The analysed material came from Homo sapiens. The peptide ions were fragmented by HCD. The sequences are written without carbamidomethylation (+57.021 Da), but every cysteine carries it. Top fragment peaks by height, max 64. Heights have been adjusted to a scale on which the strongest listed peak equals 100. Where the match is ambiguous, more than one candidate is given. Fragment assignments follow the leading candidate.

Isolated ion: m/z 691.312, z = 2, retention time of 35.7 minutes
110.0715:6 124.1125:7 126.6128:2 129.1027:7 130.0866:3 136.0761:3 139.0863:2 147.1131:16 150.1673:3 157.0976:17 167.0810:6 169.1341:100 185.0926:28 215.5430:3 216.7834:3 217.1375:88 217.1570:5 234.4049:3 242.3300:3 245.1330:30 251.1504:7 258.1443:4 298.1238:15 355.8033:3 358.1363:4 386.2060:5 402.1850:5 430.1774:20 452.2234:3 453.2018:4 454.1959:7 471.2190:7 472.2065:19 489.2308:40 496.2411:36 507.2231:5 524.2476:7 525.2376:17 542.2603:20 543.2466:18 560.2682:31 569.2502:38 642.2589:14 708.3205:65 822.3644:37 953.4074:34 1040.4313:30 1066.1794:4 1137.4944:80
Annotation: [(129.1027, "y1-18"), (130.0866, "y1-17"), (136.0761, "imm Y"), (147.1131, "y1"), (157.0976, "int. PS-28"), (167.0810, "int. PS-18"), (185.0926, "int. PS"), (217.1375, "a2"), (245.1330, "b2"), (258.1443, "y2-18"), (430.1774, "int. PSMN"), (496.2411, "y4"), (569.2502, "y10^2"), (642.2589, "int. PSMNPD"), (708.3205, "y6"), (822.3644, "y7"), (953.4074, "y8"), (1040.4313, "y9"), (1137.4944, "y10")]
Plausible peptides:
- LMPSMNPDGYEK [99%]
Mods: none
Calculated monoisotopic mass: 1380.6054 Da
Share of listed intensity explained: 61%
Backbone bonds with an ion: 7 of 11